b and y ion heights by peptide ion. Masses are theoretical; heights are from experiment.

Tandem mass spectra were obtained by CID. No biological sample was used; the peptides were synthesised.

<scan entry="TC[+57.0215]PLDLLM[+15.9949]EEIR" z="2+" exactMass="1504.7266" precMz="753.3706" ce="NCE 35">
<mz_values>262.086 288.203 359.138 403.707 417.246 460.250 472.222 517.763 546.288 574.305 587.249 622.831 693.324 700.333 702.847 806.408 813.417 919.492 960.453 1034.519 1089.495 1147.603 1218.538 1244.656 1331.622 1404.686</mz_values>
<intensity_values>11 3 1 1 2 1 3 1 5 1 3 100 11 5 2 12 4 9 2 12 1 2 3 65 2 1</intensity_values>
<annotation>"b2" "y2" "b3" "y6^2" "y3" "y7^2" "b4" "y8^2" "y4" "y9^2" "b5" "y10^2" "y5" "b6" "y11^2" "y6" "b7" "y7" "b8" "y8" "b9" "y9" "b10" "y10" "b11" "y11"</annotation>
</scan>

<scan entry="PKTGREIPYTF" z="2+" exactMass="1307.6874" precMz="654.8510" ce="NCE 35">
<mz_values>226.155 267.134 327.203 335.188 384.224 391.730 430.197 440.256 463.243 521.788 527.250 540.325 542.277 572.311 606.325 640.334 669.368 769.377 782.452 879.505 925.478 982.499 1042.568 1083.547 1143.616 1211.642</mz_values>
<intensity_values>5 8 1 1 1 2 1 3 1 39 38 2 1 100 6 2 4 1 91 2 1 4 15 20 1 1</intensity_values>
<annotation>"b2" "y2" "b3" "b6^2" "b4" "b7^2" "y3" "b8^2" "y7^2" "b9^2" "y4" "b5" "y9^2" "b10^2" "y10^2" "y5" "b6" "y6" "b7" "b8" "y7" "y8" "b9" "y9" "b10" "y10"</annotation>
</scan>

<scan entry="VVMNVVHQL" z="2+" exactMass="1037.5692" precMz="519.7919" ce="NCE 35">
<mz_values>199.144 260.160 298.182 330.185 355.203 390.215 397.219 420.723 444.228 454.245 470.258 496.288 543.296 595.356 642.364 709.399 779.423 840.440 907.482 939.508</mz_values>
<intensity_values>30 4 1 6 1 1 52 38 12 15 4 100 39 12 26 28 6 100 5 2</intensity_values>
<annotation>"b2" "y2" "y5^2" "b3" "y6^2" "b7^2" "y3" "y7^2" "b4" "b8^2" "y8^2" "y4" "b5" "y5" "b6" "y6" "b7" "y7" "b8" "y8"</annotation>
</scan>

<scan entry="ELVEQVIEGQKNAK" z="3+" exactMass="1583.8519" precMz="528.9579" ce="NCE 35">
<mz_values>166.600 218.150 230.648 243.134 323.188 332.193 342.202 387.709 444.251 460.288 471.245 493.785 557.814 588.346 599.304 622.336 627.340 645.368 671.870 684.362 698.372 728.412 774.410 811.456 887.495 940.499 997.520</mz_values>
<intensity_values>1 1 1 1 4 1 1 10 13 1 1 16 24 1 1 100 1 2 23 1 1 1 1 1 1 1 1</intensity_values>
<annotation>"y3^2" "y2" "y4^2" "b2" "y6^2" "y3" "b3" "y7^2" "y8^2" "y4" "b4" "y9^2" "y10^2" "y5" "b5" "y11^2" "b11^2" "y6" "y12^2" "b12^2" "b6" "y13^2" "y7" "b7" "y8" "b8" "b9"</annotation>
</scan>

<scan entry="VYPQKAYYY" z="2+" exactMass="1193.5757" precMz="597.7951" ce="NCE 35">
<mz_values>182.081 263.139 308.676 344.195 345.145 354.174 360.192 418.203 466.729 488.250 507.258 508.208 548.261 579.245 616.345 687.382 707.340 835.398 850.446 932.451 1013.509 1095.515</mz_values>
<intensity_values>1 7 1 1 3 1 1 1 100 1 2 2 2 2 1 1 1 1 4 27 3 1</intensity_values>
<annotation>"y1" "b2" "b5^2" "b6^2" "y2" "y5^2" "b3" "y6^2" "y7^2" "b4" "b8^2" "y3" "y8^2" "y4" "b5" "b6" "y5" "y6" "b7" "y7" "b8" "y8"</annotation>
</scan>

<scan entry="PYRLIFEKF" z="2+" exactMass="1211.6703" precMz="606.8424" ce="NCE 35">
<mz_values>261.123 265.658 285.650 294.181 322.200 342.192 395.734 417.224 423.224 460.255 476.784 524.303 530.309 558.316 570.292 643.393 683.376 790.461 796.460 919.504 952.561 1047.599 1115.625</mz_values>
<intensity_values>5 1 1 13 1 1 4 8 6 8 1 100 4 4 15 46 1 34 4 78 5 8 1</intensity_values>
<annotation>"b2" "b4^2" "y4^2" "y2" "b5^2" "y5^2" "b6^2" "b3" "y3" "b7^2" "y7^2" "b8^2" "b4" "y8^2" "y4" "b5" "y5" "b6" "y6" "b7" "y7" "b8" "y8"</annotation>
</scan>

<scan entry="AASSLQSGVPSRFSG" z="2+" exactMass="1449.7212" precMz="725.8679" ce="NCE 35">
<mz_values>230.114 310.140 317.146 375.201 403.711 430.230 447.227 466.241 511.257 553.273 558.288 571.302 611.315 644.836 645.320 650.326 654.831 688.352 690.349 702.342 749.394 801.410 806.416 893.448 898.463 985.495 1021.506 1134.590 1141.596 1221.622 1288.664 1308.654</mz_values>
<intensity_values>1 1 1 1 1 2 1 2 1 2 3 2 1 5 6 100 3 10 3 2 3 37 9 13 1 1 10 3 2 1 1 1</intensity_values>
<annotation>"b3" "y3" "b4" "y7^2" "y8^2" "b5" "y9^2" "y4" "y10^2" "y5" "b6" "b12^2" "y12^2" "b13^2" "b7" "y6" "y13^2" "b14^2" "y14^2" "b8" "y7" "b9" "y8" "y9" "b10" "b11" "y10" "y11" "b12" "y12" "b13" "y13"</annotation>
</scan>

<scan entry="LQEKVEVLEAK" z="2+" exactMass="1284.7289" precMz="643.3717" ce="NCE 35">
<mz_values>218.150 242.150 280.176 344.697 347.193 364.203 371.193 394.232 458.279 460.277 470.279 499.287 522.800 534.800 559.345 570.319 586.830 598.356 688.388 727.398 787.456 826.467 915.551 939.551 1044.594 1068.594 1139.631 1172.652</mz_values>
<intensity_values>19 16 1 1 8 1 12 1 2 16 3 6 11 3 17 5 15 20 41 10 64 14 46 17 100 52 17 2</intensity_values>
<annotation>"y2" "b2" "y5^2" "y6^2" "y3" "b6^2" "b3" "y7^2" "y8^2" "y4" "b8^2" "b4" "y9^2" "b9^2" "y5" "b10^2" "y10^2" "b5" "y6" "b6" "y7" "b7" "y8" "b8" "y9" "b9" "b10" "y10"</annotation>
</scan>

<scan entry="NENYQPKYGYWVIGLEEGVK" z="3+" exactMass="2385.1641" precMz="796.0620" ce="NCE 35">
<mz_values>244.093 246.181 281.148 303.203 358.136 432.245 472.277 519.238 521.199 547.749 561.288 565.316 629.280 646.848 649.258 674.372 675.359 722.320 731.393 746.310 756.890 771.854 820.938 828.396 844.477 856.907 869.464 874.405 933.493 943.546 977.970 1015.025 1037.469 1042.492 1071.002 1094.490 1129.625 1136.568 1257.553 1292.688 1349.710 1443.633 1512.773 1542.701 1655.785</mz_values>
<intensity_values>1 1 1 2 2 4 1 1 9 1 16 3 1 1 21 19 8 24 100 1 1 81 5 41 63 24 23 3 8 18 5 6 1 9 7 2 5 1 5 1 1 2 1 2 1</intensity_values>
<annotation>"b2" "y2" "y5^2" "y3" "b3" "y4" "y9^2" "b8^2" "b4" "b9^2" "y5" "y10^2" "b10^2" "y11^2" "b5" "y6" "y12^2" "b11^2" "y7" "b6" "y13^2" "b12^2" "y14^2" "b13^2" "y8" "b14^2" "y15^2" "b7" "y16^2" "y9" "b16^2" "y17^2" "b8" "b17^2" "b18^2" "b9" "y10" "y19^2" "b10" "y11" "y12" "b11" "y13" "b12" "b13"</annotation>
</scan>

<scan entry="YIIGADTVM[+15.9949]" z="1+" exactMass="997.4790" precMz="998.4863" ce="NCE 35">
<mz_values>277.155 366.169 390.239 447.260 481.196 518.297 552.233 609.255 633.324 722.339 734.372 833.440 835.423</mz_values>
<intensity_values>1 3 2 2 10 9 5 37 29 83 43 100 2</intensity_values>
<annotation>"b2" "y3" "b3" "b4" "y4" "b5" "y5" "y6" "b6" "y7" "b7" "b8" "y8"</annotation>
</scan>

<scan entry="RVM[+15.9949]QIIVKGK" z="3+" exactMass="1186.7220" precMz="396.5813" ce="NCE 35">
<mz_values>147.113 202.110 204.134 216.152 256.177 266.139 272.694 322.681 329.237 332.229 403.212 428.757 431.298 466.784 492.805 516.318 521.315 531.271 544.382 644.355 657.466 757.439 785.524 856.507</mz_values>
<intensity_values>9 3 5 2 4 11 18 13 4 7 15 1 54 9 1 1 22 100 87 22 6 3 4 1</intensity_values>
<annotation>"y1" "b3^2" "y2" "y4^2" "b2" "b4^2" "y5^2" "b5^2" "y6^2" "y3" "b3" "b7^2" "y4" "y8^2" "b8^2" "y9^2" "b9^2" "b4" "y5" "b5" "y6" "b6" "y7" "b7"</annotation>
</scan>

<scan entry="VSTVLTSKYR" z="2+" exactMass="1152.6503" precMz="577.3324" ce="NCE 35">
<mz_values>175.119 187.108 288.155 327.682 338.182 384.224 387.224 408.745 433.758 466.277 484.282 490.277 500.308 527.798 553.309 601.356 654.357 688.388 767.441 816.483 866.509 967.557 979.546 1054.589</mz_values>
<intensity_values>2 2 6 2 16 15 5 1 18 20 56 1 5 66 40 1 100 1 100 3 23 17 5 4</intensity_values>
<annotation>"y1" "b2" "b3" "y5^2" "y2" "y6^2" "b4" "b8^2" "y7^2" "y3" "y8^2" "b9^2" "b5" "y9^2" "y4" "b6" "y5" "b7" "y6" "b8" "y7" "y8" "b9" "y9"</annotation>
</scan>

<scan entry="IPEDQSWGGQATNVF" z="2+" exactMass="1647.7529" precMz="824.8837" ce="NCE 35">
<mz_values>265.155 340.187 379.198 455.214 480.245 551.282 583.272 670.304 679.341 736.362 793.384 856.384 913.405 970.427 979.463 1066.495 1098.485 1169.522 1194.554 1270.570 1309.581 1384.613 1438.623 1483.681 1535.676</mz_values>
<intensity_values>7 2 5 2 12 13 19 21 10 20 100 57 14 5 19 17 44 28 2 18 2 25 1 2 1</intensity_values>
<annotation>"y2" "b3" "y3" "b4" "y4" "y5" "b5" "b6" "y6" "y7" "y8" "b7" "b8" "b9" "y9" "y10" "b10" "b11" "y11" "b12" "y12" "b13" "y13" "b14" "y14"</annotation>
</scan>